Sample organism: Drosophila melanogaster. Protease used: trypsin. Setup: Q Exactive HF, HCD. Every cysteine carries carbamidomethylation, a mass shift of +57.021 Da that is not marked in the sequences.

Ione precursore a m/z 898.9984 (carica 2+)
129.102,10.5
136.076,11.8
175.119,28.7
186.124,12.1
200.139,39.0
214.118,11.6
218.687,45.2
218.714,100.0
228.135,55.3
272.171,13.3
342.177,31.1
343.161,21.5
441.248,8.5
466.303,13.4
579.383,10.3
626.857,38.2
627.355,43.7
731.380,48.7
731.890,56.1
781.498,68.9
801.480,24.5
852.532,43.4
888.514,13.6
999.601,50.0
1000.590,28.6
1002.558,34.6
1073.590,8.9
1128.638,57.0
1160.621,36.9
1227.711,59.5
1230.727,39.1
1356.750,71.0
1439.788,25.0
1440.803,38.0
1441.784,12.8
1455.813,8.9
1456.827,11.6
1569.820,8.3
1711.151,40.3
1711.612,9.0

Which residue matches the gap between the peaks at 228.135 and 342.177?
The interval measures 114.042 and matches asparagine (N), residue mass 114.043.

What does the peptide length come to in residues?
Residues: 16.

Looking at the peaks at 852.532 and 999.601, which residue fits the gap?
Observed difference: 147.069. Matching residue: phenylalanine (F). Residue mass: 147.068.

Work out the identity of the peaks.
175.119 = y1; 272.171 = y2; 781.498 = y7; 852.532 = y8; 999.601 = y9; 1128.638 = y10; 1227.711 = y11; 1356.750 = y12; 1455.813 = y13; 228.135 = b2; 342.177 = b3; 441.248 = b4; 200.139 = a2; 186.124 = internal-NV-CO; 214.118 = internal-NV; 343.161 = internal-NVE; 1456.827 = y13 M+1

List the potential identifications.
{"NINVEVEFAPVITVPR": 0.99}

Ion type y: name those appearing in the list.
y1, y2, y7, y8, y9, y10, y11, y12 and y13.

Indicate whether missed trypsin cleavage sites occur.
Missed cleavages: none.

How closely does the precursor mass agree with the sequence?
Theoretical m/z 898.9989; mass error -0.5 ppm.